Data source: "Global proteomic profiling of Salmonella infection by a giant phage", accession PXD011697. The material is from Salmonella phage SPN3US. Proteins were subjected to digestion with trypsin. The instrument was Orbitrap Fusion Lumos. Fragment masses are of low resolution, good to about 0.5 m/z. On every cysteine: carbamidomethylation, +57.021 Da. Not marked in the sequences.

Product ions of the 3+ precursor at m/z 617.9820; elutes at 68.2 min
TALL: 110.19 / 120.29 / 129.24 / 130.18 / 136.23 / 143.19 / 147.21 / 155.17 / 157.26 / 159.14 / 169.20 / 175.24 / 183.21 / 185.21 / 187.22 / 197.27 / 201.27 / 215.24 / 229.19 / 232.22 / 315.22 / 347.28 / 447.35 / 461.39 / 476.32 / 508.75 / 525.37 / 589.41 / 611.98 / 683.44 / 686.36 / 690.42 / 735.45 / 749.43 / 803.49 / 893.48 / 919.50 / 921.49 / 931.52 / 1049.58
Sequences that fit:
#1 LQGHEGLWQITIEN[+0.9840]GR	0.99
Mods: deamidation on N14
Calculated monoisotopic mass: 1850.9275 Da
Mass error: -1.8 ppm
Order taken from the database: L1-L7
Fragment matches: imm H (110.19) | imm W (159.14) | y1 (175.24) | y2 (232.22) | y3 (347.28) | b8^2+ (461.39) | y4 (476.32) | b9^2+ (525.37) | y5 (589.41) | parent-H2O^3+ (611.98) | y6 (690.42) | b7 (735.45) | y7 (803.49) | a8 (893.48) | b8 (921.49) | y8 (931.52) | b9 (1049.58)